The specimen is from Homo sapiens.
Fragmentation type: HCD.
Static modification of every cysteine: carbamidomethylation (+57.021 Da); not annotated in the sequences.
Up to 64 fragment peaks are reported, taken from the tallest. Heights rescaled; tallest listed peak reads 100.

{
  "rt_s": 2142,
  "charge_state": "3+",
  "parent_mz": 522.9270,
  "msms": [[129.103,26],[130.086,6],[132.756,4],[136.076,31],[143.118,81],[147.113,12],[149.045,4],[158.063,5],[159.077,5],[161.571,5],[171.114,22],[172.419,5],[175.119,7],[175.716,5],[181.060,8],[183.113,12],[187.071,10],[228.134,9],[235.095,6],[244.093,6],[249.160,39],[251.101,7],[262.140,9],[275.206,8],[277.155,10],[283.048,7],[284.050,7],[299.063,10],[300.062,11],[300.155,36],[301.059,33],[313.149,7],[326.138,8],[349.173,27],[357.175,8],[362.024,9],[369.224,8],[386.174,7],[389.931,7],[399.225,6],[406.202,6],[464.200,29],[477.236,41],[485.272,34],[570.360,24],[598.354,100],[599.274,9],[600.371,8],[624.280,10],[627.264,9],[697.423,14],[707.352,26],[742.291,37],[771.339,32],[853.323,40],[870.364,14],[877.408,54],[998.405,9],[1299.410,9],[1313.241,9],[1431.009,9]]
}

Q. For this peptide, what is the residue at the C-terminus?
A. It is lysine (K).

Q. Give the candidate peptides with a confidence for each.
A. {"KAVGEIVQDYDSDK": "99%"}

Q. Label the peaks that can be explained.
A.
129.103 y1-H2O+
130.086 y1-NH3+
136.076 Y immonium
147.113 y1+
183.113 b2-NH3+
228.134 internal AVG
262.140 y2+
300.155 internal GEI
349.173 y3+
357.175 internal AVGE
399.225 internal VGEI
464.200 y4+
485.272 b5+
570.360 a6+
598.354 b6+
627.264 y5+
697.423 b7+
742.291 y6+
853.323 y7-NH3+

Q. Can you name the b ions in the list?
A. b5, b6 and b7.

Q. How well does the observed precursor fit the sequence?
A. The theoretical m/z is 522.9264, which gives an error of +1.2 ppm.

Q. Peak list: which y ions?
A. y1, y2, y3, y4, y5 and y6.

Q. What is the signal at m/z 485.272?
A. m/z 485.272 is labelled b5+, which refers to the first 5 residues (KAVGE), charge 1+.